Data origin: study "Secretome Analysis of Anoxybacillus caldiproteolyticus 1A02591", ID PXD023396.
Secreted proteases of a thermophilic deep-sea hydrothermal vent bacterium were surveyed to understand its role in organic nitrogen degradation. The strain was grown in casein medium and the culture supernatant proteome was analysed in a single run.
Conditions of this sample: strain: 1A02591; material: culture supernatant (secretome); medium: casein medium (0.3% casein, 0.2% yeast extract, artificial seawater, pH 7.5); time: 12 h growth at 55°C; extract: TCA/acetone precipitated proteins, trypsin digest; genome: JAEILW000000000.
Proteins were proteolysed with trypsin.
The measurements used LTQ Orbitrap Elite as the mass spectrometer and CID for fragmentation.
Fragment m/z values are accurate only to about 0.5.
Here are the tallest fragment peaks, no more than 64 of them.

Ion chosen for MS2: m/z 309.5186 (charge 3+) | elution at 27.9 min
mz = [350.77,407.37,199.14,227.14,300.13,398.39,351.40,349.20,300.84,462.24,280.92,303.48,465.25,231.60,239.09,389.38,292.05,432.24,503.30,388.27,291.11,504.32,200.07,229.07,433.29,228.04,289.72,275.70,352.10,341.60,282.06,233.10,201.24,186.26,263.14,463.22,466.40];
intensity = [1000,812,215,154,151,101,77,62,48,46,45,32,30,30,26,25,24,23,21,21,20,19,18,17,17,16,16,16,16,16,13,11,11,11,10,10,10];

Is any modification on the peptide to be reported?
No, nothing to report.

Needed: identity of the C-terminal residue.
R, arginine.

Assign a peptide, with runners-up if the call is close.
ILTHISSR
Est. probability: 0.99

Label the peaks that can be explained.
y3 349.20
y4 462.24
y4²⁺ 231.60
y6²⁺ 350.77
y7²⁺ 407.37
b2 227.14
b4 465.25
y7-H2O²⁺ 398.39
a2 199.14
y5²⁺ or a3 300.13
y4 M+1 463.22
b4 M+1 466.40

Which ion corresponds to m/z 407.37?
m/z 407.37 is y7²⁺: the last 7 residues (LTHISSR), charge 2+.